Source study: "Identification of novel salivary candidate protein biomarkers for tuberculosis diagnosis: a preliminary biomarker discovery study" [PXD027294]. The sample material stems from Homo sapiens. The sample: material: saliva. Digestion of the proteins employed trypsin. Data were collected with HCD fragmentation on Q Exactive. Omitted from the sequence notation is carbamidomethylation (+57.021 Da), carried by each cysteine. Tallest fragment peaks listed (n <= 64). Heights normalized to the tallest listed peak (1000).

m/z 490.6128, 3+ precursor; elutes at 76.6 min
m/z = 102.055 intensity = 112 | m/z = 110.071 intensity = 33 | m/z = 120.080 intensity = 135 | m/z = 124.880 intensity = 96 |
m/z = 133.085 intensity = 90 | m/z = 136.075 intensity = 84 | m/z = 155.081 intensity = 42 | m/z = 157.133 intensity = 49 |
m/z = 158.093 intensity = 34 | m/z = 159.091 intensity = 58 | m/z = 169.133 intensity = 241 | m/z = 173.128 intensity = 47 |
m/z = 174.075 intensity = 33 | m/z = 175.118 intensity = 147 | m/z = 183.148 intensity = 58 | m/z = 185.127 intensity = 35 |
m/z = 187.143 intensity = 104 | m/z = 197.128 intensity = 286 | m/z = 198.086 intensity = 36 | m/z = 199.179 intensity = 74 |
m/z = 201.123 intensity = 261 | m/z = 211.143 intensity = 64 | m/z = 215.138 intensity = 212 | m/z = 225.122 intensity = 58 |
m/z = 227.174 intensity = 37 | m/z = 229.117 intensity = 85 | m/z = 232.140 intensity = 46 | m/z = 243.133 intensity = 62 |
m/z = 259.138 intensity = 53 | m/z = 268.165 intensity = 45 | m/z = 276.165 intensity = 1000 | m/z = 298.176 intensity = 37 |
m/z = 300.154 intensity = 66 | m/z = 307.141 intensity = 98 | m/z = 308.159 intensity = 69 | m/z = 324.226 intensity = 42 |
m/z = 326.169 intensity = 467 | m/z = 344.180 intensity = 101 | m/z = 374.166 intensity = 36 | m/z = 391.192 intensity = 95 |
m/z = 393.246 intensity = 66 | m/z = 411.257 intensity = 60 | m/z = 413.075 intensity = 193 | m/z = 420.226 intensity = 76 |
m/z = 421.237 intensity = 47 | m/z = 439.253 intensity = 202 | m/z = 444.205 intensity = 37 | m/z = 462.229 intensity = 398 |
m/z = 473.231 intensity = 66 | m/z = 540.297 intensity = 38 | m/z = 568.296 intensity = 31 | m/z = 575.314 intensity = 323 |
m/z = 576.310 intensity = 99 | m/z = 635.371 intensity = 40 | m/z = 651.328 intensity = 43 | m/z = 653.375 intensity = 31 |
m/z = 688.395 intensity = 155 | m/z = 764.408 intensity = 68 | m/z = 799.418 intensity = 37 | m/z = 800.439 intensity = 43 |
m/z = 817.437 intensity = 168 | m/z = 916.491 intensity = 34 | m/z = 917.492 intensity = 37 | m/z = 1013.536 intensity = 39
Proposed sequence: ELTLPVELLADTR
ID confidence: 99%
Alternative assignments: none
Modifications: none | Formula: C65H112N16O22 | From protein: BPI fold-containing family B member 2 (BPIFB2, Q8N4F0) | Residues: 109-121 | Protein's organism: Homo sapiens | Termini: one end was not made by the enzyme | Stretches of unproven order: E1-L2, L4-V6
Ion assignments: 276.165 is y2+; 326.169 is b3-H2O+; 462.229 is y4+; 575.314 is y5+; 197.128 is int(PV); 201.123 is int(VE-CO); 169.133 is int(PV-CO); 215.138 is a2+; 439.253 is b4-H2O+; 817.437 is y7+; 688.395 is y6+; 175.118 is y1+; 102.055 is a1+; 344.180 is b3+; 391.192 is y3+; 229.117 is int(VE); 199.179 is int(LL-CO); 764.408 is b7-H2O+; 300.154 is int(LAD); 211.143 is int(LP); 243.133 is b2+; 411.257 is int(TLPV); 225.122 is b2-H2O+; 183.148 is int(LP-CO); 259.138 is y2-NH3+; 157.133 is int(LA-CO); 635.371 is b6-H2O+; 227.174 is int(LL); 374.166 is y3-NH3+; 185.127 is int(LA); 158.093 is y1-NH3+